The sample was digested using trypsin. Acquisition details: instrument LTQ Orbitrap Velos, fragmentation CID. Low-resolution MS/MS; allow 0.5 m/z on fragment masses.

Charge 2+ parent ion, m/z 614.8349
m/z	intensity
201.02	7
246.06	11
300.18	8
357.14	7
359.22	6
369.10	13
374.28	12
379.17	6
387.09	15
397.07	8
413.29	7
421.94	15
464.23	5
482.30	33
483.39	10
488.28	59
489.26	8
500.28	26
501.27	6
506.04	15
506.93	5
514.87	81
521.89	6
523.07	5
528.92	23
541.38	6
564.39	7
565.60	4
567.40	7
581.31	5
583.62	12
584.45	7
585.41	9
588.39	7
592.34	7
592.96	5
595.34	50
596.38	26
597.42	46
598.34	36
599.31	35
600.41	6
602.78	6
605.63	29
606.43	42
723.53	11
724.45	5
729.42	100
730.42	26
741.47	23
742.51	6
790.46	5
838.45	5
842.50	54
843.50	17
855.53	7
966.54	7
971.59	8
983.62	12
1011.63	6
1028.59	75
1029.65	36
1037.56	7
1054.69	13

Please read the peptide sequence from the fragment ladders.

The precursor, m/z 614.8349 with charge state 2+, has neutral mass 1227.655 Da.

Beginning at water plus a proton (19.018), read the y ions from the C-terminus:
y2 246.06: +227.04 = a gap, perhaps A + R, or K/Q + V, or L/I + N
y3 374.28: +128.22 = K/Q
y4 488.28: +114.00 = N
y6 729.42: +241.14 = a gap, perhaps K/Q + L/I
y7 842.50: +113.08 = L/I
y8 971.59: +129.09 = E
y9 1028.59: +57.00 = G
Mass difference, last y ion to MH+: 200.07 = a gap, perhaps A + E, or C + P, or L/I + S, or T + V

The b-ion series, read from the N-terminus, with a start of 1.007 (one proton):
b2 201.02: +200.01 = a gap, perhaps A + E, or C + P, or L/I + S, or T + V
b? 387.09: +186.07 = a gap, perhaps W, or A + D, or E + G, or S + V
b? 500.28: +113.19 = L/I
b? 741.47: +241.19 = a gap, perhaps K/Q + L/I
b? 855.53: +114.06 = N
b? 983.62: +128.09 = K/Q
b? 1054.69: +71.07 = A
Between the last b ion and the whole peptide (MH+ - H2O): 155.96 = R

So far the sequence reads [200.01 Da]GEL[241.19 Da]N(K/Q)AR, with masses in place of the unread parts. Any L could be I.

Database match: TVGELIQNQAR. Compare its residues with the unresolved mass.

- TV: calculated 200.116, observed 200.01
- IQ: calculated 241.143, observed 241.19
Peptide mass: 1227.657 Da (calculated).

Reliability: firm, 99%
Peak identities: 201.02: b2 | 246.06: y2 | 357.14: y3-NH3 | 359.22: a4 | 369.10: b4-H2O | 374.28: y3 | 387.09: b4 | 421.94: y7^2 | 482.30: b5-H2O | 483.39: b5-H2O iso1 | 488.28: y4 | 489.26: y4 iso1 | 500.28: b5 | 501.27: b5 iso1 | 506.04: y9-H2O^2 | 514.87: y9^2 | 564.39: y10^2 | 585.41: a6 | 595.34: b6-H2O | 729.42: y6 | 730.42: y6 iso1 | 741.47: b7 | 742.51: b7 iso1 | 838.45: b8-NH3 | 842.50: y7 | 843.50: y7 iso1 | 855.53: b8 | 966.54: b9-NH3 | 971.59: y8 | 983.62: b9 | 1011.63: y9-NH3 | 1028.59: y9 | 1029.65: y9 iso1 | 1037.56: b10-NH3 | 1054.69: b10